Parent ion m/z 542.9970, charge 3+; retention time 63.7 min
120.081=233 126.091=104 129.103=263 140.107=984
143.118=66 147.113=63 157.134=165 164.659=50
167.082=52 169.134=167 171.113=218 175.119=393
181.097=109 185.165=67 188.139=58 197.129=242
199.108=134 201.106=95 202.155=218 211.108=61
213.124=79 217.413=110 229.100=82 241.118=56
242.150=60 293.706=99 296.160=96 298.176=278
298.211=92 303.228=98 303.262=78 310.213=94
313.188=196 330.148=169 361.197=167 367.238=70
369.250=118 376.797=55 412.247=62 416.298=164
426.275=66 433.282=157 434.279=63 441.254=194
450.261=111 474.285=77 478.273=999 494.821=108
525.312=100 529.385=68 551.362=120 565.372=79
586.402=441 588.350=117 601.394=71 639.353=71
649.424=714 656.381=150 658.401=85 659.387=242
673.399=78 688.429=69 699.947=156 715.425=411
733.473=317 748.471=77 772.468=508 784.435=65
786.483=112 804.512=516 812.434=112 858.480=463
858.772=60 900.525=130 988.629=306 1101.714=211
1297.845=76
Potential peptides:
1) MPTPVIK(prop)AFGILKR	90%
Modifications: propionylation on K7 | Molecular formula: C77H131N19O17S | Calculated mass: 1625.9691 Da | Precursor mass error: +0.0 ppm | Explained intensity: 39% | Bond coverage: 11 of 13 | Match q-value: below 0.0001
Assigned peaks:
  120.081 immonium F
  175.119 y_1
  201.106 a_2
  229.100 b_2
  293.706 y_5²⁺
  296.160 internal PTP
  298.176 internal TPV
  310.213 internal PVI
  330.148 b_3
  367.238 y_6²⁺
  369.250 internal IK(prop)A
  412.247 b_7²⁺
  416.298 y_3
  433.282 y_11³⁺
  494.821 y_8²⁺
  529.385 y_4
  551.362 y_9²⁺
  565.372 internal PVIK(prop)A
  586.402 y_5
  639.353 b_6
  649.424 y_11²⁺
  699.947 y_12²⁺
  733.473 y_6
  748.471 y_13²⁺
  804.512 y_7
  988.629 y_8
  1101.714 y_9
  1297.845 y_11

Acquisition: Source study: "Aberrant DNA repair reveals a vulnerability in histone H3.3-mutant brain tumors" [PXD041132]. organism=Homo sapiens. Experimental condition: strain: U2OS; material: cells (histone gel bands from total extract). The proteins were cleaved with trypsin. Acquisition: HCD on Q Exactive HF.